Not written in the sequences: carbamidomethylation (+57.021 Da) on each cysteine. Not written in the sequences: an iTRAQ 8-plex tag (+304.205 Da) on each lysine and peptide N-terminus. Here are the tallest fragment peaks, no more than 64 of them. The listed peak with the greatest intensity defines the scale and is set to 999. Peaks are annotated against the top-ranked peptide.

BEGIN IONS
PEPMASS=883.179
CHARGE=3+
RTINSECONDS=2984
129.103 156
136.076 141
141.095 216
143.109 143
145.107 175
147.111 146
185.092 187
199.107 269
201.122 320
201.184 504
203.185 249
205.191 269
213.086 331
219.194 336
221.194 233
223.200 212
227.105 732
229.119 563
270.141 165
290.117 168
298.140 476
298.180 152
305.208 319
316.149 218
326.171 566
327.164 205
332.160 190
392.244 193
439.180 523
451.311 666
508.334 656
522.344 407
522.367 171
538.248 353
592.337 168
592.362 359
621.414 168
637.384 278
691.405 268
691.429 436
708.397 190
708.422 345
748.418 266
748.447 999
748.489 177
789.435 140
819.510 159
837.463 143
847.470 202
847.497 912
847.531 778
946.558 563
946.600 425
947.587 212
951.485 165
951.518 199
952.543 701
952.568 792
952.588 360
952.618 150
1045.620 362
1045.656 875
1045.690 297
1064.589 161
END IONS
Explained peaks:
326.171	int. PEV
332.160	int. PSF
392.244	b1
439.180	int. PDPE
451.311	y1
538.248	int. PDPEV
592.362	b3
621.414	y3
691.429	b4
748.447	b5
847.531	b6
946.600	b7
952.568	y6
1045.656	b8
Peptide: SSLVGVVVPDPEVLPSFVAK
Conf.: 90%
Bond coverage: 10 of 19
Taxon: Felis catus
Measured neutral mass: 2646.515 Da
Stretches of unproven order: S2-L3, P9-L14, P15-F17, V18-A19

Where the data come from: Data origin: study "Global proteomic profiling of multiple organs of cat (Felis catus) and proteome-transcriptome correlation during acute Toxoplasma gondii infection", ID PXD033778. This one is from Felis catus. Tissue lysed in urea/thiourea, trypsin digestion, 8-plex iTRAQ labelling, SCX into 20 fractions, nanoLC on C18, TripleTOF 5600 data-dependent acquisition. Recorded for this sample: time: 7 days post-infection. Enzyme used for proteolysis: trypsin. Instrument: TripleTOF 5600.